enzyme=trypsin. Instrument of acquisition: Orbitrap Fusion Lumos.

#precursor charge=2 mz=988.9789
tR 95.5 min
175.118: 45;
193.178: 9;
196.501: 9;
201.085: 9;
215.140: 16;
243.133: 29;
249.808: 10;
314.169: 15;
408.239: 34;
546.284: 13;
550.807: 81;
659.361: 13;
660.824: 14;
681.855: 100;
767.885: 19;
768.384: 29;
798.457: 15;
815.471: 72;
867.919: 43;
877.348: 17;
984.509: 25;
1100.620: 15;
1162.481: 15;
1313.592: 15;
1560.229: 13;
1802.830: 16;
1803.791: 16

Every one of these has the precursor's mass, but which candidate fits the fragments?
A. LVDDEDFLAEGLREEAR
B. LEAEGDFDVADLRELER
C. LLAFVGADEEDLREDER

B
Ion types: b and y; matched: 3 for A, 13 for B and 2 for C.

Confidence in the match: 99%
Annotation: 175.12 is y1, 201.09 is EA internal, 215.14 is a2, 243.13 is b2, 314.17 is b3, 546.28 is y4, 550.81 is y9²⁺, 681.86 is y11²⁺, 767.89 is y13²⁺, 768.38 is y13²⁺ M+1, 798.46 is y6-NH3, 815.47 is y6, 867.92 is y15²⁺, 877.35 is b8, 984.51 is y8-NH3, 1100.62 is y9, 1162.48 is b11, 1802.83 is b16